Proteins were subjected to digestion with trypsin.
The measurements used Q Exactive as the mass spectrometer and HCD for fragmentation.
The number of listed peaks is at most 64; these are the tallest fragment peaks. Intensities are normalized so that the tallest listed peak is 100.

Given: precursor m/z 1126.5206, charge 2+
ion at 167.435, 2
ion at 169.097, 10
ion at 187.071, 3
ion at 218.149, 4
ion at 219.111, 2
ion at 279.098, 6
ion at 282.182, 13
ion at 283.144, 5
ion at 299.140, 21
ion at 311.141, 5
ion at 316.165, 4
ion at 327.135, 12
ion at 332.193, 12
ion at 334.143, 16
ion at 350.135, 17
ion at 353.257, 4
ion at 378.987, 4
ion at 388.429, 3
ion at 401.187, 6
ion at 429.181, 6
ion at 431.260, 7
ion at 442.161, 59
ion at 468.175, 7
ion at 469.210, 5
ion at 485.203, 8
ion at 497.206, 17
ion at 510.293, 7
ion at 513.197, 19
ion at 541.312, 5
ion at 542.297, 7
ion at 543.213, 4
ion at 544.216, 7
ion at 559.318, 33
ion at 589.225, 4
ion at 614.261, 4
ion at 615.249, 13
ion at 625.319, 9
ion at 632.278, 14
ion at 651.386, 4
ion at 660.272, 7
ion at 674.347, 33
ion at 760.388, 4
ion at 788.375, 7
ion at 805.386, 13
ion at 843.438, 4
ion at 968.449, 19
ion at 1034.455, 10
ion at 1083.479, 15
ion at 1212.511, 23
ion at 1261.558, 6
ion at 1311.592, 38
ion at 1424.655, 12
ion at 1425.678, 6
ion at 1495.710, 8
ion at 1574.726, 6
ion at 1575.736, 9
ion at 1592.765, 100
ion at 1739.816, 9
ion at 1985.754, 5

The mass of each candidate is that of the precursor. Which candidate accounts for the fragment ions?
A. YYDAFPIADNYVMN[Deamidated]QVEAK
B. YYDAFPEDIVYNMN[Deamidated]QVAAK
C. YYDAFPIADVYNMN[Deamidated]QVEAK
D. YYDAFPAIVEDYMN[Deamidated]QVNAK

The peptide is YYDAFPAIVEDYMN[Deamidated]QVNAK (D).

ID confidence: almost certain
Peak annotations:
169.097 → PA internal
187.071 → DA internal
218.149 → y2
219.111 → AF internal
279.098 → YD internal
282.182 → PAI internal
299.140 → a2
316.165 → AFP internal
327.135 → b2
332.193 → y3
350.135 → YDA internal
431.260 → y4
442.161 → b3
485.203 → a4
497.206 → YDAF internal
510.293 → PAIVE internal
513.197 → b4
542.297 → y5-NH3
559.318 → y5
625.319 → PAIVED internal
660.272 → b5
674.347 → y6
805.386 → y7
968.449 → y8
1083.479 → y9
1212.511 → y10
1311.592 → y11
1424.655 → y12
1495.710 → y13
1575.736 → y14-NH3
1592.765 → y14
1739.816 → y15